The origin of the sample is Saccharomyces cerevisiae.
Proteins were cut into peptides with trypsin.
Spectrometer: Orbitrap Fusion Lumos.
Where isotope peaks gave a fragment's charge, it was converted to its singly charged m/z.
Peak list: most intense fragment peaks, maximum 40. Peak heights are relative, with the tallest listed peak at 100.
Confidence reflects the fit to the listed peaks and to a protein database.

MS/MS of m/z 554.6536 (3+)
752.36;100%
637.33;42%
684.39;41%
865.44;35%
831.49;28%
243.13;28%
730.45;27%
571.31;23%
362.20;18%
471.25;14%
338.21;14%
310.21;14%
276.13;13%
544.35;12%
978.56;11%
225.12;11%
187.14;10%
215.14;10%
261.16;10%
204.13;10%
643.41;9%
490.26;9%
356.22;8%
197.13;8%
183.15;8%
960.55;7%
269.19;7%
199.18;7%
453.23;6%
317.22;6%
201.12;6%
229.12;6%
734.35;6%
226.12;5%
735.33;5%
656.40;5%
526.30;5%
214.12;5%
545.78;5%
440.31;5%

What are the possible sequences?
KAEELIFTSVNLLGK (firm)

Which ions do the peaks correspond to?
* 204.13 = y2+
* 317.22 = y3+
* 338.21 = int. ELI-H2O
* 356.22 = int. ELI
* 544.35 = y5+
* 571.31 = b5+
* 643.41 = y6+
* 656.40 = a6+
* 684.39 = b6+
* 730.45 = y7+
* 831.49 = y8+
* 960.55 = y9-H2O+
* 978.56 = y9+

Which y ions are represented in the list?
y2, y3, y5, y6, y7, y8 and y9.